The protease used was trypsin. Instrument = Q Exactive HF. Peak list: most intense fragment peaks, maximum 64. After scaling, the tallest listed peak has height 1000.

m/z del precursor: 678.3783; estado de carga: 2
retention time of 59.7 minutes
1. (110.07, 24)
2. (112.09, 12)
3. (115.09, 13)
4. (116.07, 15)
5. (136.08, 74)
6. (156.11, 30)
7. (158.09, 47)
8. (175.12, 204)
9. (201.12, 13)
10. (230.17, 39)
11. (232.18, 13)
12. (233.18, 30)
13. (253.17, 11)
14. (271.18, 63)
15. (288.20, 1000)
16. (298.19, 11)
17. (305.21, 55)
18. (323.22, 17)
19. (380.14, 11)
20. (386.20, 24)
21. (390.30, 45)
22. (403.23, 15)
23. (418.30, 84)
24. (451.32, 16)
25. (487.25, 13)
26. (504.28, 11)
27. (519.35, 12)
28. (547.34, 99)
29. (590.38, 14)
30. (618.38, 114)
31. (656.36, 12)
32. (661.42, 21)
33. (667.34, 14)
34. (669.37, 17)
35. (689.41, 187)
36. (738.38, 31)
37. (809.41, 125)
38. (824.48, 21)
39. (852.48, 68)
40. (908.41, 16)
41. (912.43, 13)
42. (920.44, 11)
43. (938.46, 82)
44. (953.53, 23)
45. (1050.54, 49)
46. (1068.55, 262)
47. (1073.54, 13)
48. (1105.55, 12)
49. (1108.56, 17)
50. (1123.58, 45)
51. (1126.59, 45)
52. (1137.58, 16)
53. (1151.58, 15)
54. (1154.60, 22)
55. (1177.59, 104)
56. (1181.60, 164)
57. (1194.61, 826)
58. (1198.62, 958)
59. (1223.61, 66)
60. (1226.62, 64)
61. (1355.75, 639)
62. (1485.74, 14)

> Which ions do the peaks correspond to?
- y1 +R, 175.12
- y2 +L, 288.20
- y3 +D, 403.23
- y4 +T, 504.28
- y5 +Y, 667.34
- y6 +A, 738.38
- y7 +A, 809.41
- y8 +E, 938.46
- b1 +[+304.2071]-L, 418.30
- b2 +E, 547.34
- b3 +A, 618.38
- b4 +A, 689.41
- b5 +Y, 852.48
- b6 +T, 953.53
- b7 +D, 1068.55
- y1-NH3, 158.09
- y2-NH3, 271.18
- y3-NH3, 386.20
- y4-NH3, 487.25
- y8-H2O, 920.44
- b7-H2O, 1050.54
- a1, 390.30
- a2, 519.35
- a3, 590.38
- a4, 661.42
- a5, 824.48
- p-H2O++, 669.37
- p, 1355.75
- internal YTD, 380.14
- imm R-NH3, 112.09
- imm Y, 136.08
- tag ion, 305.21

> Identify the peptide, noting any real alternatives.
[+304.2071]-LEAAYTDLR, almost certain